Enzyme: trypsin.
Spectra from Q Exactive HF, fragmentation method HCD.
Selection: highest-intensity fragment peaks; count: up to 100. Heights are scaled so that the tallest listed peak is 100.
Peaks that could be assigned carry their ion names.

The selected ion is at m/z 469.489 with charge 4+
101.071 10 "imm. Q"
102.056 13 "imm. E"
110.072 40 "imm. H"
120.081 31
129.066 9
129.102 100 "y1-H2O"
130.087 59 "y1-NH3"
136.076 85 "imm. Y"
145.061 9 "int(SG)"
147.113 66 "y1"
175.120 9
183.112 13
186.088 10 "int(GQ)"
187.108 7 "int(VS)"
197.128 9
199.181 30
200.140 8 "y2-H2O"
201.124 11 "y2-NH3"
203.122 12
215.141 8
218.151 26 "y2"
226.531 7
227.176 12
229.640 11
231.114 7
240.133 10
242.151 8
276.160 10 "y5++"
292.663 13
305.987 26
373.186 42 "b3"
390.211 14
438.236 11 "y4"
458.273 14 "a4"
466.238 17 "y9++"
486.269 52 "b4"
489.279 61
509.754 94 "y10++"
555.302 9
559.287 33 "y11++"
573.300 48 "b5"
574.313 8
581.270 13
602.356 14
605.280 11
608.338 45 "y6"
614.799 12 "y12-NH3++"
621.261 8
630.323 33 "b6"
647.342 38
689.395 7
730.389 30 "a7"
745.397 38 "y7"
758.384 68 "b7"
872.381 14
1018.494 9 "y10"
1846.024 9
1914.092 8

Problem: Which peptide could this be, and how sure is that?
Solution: {"SRELSGQVSGEHGIGYAK": "near certain"}

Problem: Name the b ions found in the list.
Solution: b3, b4, b5, b6 and b7.